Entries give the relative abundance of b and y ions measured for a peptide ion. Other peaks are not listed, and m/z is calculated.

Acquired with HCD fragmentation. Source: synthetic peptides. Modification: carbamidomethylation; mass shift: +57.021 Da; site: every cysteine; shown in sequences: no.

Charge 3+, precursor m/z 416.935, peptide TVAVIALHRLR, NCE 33
175.119	19	y1
201.123	16	b2
272.160	3	b3
288.203	5	y2
291.185	2	y4++
347.727	3	y5++
383.246	6	y6++
439.788	14	y7++
444.304	1	y3
489.322	15	y8++
524.841	100	y9++
574.375	6	y10++
581.363	4	y4
694.447	2	y5
765.484	4	y6
878.568	2	y7

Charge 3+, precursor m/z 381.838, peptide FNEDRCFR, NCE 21
262.119	3	b2
319.663	5	y4++
377.177	9	y5++
441.698	34	y6++
498.719	100	y7++

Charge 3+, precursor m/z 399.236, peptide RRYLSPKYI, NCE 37
132.102	28	y1
157.108	10	b2++
238.640	11	b3++
295.182	13	b4++
338.698	55	b5++
387.224	10	b6++
451.272	100	b7++
476.273	3	b3
589.357	11	b4
773.442	10	b6
901.537	3	b7

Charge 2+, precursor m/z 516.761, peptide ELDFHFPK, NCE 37
147.113	40	y1
243.134	5	b2
244.166	100	y2
264.650	11	y4++
338.184	14	y5++
358.161	4	b3
391.234	56	y3
395.698	10	y6++
452.240	3	y7++
528.293	20	y4
642.288	7	b5
675.361	17	y5
789.357	1	b6
790.388	39	y6
903.472	4	y7

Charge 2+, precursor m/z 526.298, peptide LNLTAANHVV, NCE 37
118.086	5	y1
217.155	3	y2
228.134	100	b2
341.218	4	b3
354.214	24	y3
356.193	3	y7++
468.257	11	y4
539.294	7	y5
610.331	16	y6
711.378	22	y7
824.462	8	y8
938.505	5	y9

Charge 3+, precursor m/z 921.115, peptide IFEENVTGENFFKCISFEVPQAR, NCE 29
261.160	48	b2
390.202	13	b3
471.267	88	y4
519.245	12	b4
570.336	42	y5
633.288	16	b5
699.378	24	y6
732.356	14	b6
741.382	9	y12++
846.447	39	y7
871.938	10	y14++
933.479	100	y8
964.970	44	y16++
1015.494	100	y17++
1046.563	21	y9
1065.028	31	y18++
1122.049	49	y19++
1186.571	45	y20++
1206.594	39	y10
1251.092	59	y21++
1324.626	19	y22++
1334.688	16	y11

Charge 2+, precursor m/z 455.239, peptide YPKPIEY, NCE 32
182.081	100	y1
261.123	10	b2
311.124	10	y2
364.703	9	b6++
373.708	25	y6++
389.218	22	b3
424.208	2	y3
486.271	4	b4
521.261	61	y4
599.355	28	b5
649.356	19	y5
728.398	36	b6
746.408	31	y6

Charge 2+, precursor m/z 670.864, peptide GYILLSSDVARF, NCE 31
221.092	33	b2
322.187	6	y2
334.176	86	b3
393.224	7	y3
447.260	33	b4
492.293	15	y4
560.344	5	b5
607.320	10	y5
647.376	1	b6
694.352	25	y6
781.384	100	y7
894.468	74	y8
1007.552	44	y9
1120.636	5	y10

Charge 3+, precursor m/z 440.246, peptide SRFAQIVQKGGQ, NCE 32
147.076	7	y1
204.098	1	y2
231.627	2	b4++
244.140	5	b2
261.119	2	y3
295.656	6	b5++
308.674	3	y6++
352.198	2	b6++
389.214	32	y4
391.209	9	b3
462.246	32	b4
517.273	38	y5
586.830	2	b11++
590.305	100	b5
616.341	34	y6
703.389	41	b6
729.425	7	y7
802.457	3	b7
930.516	1	b8

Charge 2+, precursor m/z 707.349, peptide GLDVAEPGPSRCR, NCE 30
171.113	4	b2
175.119	7	y1
286.140	19	b3
385.208	5	b4
415.208	100	y7++
456.245	7	b5
515.248	4	y9++
540.278	1	b11++
564.783	93	y10++
585.288	7	b6
622.296	9	y11++
675.336	2	y5
678.838	2	y12++
829.410	18	y7
958.452	5	y8
1029.489	2	y9
1239.579	2	b12

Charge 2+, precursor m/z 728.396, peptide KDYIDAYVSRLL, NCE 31
244.129	30	b2
245.186	2	y2
401.287	4	y3
407.193	25	b3
488.319	18	y4
520.277	15	b4
587.388	24	y5
606.306	15	b10++
635.304	15	b5
662.848	8	b11++
706.341	6	b6
750.451	34	y6
821.488	64	y7
869.404	6	b7
936.515	100	y8
968.472	5	b8
1049.599	36	y9
1212.662	40	y10
1327.689	44	y11

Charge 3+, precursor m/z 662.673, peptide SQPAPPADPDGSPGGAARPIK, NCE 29
216.098	20	b2
313.151	2	b3
384.188	3	b4
433.764	13	y9++
611.831	7	y13++
753.389	9	y16++
769.468	2	y8
801.915	100	y17++
837.434	5	y18++
866.521	6	y9
885.960	28	y19++
1010.574	3	y11
1222.654	11	y13
1505.771	2	y16